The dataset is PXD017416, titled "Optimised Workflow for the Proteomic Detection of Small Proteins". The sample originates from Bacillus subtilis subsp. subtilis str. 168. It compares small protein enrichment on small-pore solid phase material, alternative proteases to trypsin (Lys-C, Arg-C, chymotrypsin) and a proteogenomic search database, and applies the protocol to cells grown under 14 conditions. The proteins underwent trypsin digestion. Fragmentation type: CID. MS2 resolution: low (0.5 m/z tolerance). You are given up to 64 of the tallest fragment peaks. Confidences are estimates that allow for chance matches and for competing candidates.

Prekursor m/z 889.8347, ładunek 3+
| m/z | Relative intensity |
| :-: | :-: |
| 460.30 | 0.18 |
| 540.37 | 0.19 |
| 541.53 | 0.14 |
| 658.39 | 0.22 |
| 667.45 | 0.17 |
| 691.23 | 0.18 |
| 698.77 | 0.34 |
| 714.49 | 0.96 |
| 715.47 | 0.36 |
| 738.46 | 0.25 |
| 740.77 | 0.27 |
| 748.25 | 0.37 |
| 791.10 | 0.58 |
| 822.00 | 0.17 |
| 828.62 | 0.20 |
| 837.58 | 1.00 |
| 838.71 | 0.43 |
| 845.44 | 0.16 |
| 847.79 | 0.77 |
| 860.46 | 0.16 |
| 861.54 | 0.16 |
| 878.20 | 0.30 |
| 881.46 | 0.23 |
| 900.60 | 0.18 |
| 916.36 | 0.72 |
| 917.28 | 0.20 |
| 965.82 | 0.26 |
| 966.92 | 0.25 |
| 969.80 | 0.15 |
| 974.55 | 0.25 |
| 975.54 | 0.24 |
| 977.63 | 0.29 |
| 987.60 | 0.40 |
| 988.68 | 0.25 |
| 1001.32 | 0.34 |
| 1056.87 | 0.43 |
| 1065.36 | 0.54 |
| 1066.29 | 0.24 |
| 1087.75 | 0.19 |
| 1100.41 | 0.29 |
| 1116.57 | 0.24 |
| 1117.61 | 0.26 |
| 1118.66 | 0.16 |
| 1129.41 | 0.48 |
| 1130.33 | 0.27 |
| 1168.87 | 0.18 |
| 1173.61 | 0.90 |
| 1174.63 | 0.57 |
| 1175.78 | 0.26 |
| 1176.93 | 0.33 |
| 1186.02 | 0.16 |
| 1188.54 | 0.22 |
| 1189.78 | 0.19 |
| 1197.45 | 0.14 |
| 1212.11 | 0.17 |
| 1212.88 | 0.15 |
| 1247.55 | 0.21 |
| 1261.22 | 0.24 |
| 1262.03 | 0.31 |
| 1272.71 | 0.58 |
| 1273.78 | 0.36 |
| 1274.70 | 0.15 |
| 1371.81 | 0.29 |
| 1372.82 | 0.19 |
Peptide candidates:
1. ALIIKQAVPYAKVVGESWPLTIDR 99%
Modifications: none; Calculated mass: 2666.5160 Da; Bond coverage: 15 of 23; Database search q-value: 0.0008; From protein: Methylthioribose kinase (mtnK, O31663); Position in protein: 57-80; Observed mass: 2666.482 Da
Peaks accounted for:
714.49: y6
900.60: y7
987.60: y8
1116.57: y9
1173.61: y10
1272.71: y11
1371.81: y12
916.36: y16^2
965.82: y17^2
1001.32: y18^2
1065.36: y19^2
1129.41: y20^2
1186.02: y21^2
791.10: y21^3
667.45: b6
738.46: b7
837.58: b8
1168.87: b11
698.77: b13^2
748.25: b14^2
977.63: b18^2
1247.55: b23^2
715.47: y6 M+1
838.71: b8 M+1
988.68: y8 M+1
1174.63: y10 M+1
1273.78: y11 M+1
1372.82: y12 M+1